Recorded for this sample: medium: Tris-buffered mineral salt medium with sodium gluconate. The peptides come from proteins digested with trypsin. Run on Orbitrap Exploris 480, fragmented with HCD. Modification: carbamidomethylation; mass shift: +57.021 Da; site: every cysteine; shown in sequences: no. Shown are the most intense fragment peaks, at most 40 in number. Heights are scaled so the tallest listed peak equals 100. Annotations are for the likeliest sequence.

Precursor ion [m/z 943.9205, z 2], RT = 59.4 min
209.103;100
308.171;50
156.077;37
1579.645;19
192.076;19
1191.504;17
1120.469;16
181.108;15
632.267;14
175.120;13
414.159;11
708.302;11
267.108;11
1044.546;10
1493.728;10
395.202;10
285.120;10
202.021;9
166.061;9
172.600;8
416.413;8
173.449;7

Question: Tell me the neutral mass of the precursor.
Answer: By the relation M = (m/z − 1.00728) × 2, M is 1885.826 Da.

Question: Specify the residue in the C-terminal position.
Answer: It is histidine (H).

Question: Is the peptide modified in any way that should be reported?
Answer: Nope.

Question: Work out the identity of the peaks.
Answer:
- 156.077: y1
- 285.120: y2
- 414.159: y3
- 632.267: y5
- 1120.469: y10
- 1191.504: y11
- 1579.645: y15
- 209.103: b2
- 308.171: b3
- 395.202: b4
- 267.108: y2-H2O
- 181.108: a2

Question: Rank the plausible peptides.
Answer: AHVSTAEAGACSLFAEEH
Certainty: high

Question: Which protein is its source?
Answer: Phosphogluconate dehydratase (edd1, Q1LB15), residues 683 to 700.

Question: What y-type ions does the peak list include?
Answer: y1, y2, y3, y5, y10, y11 and y15.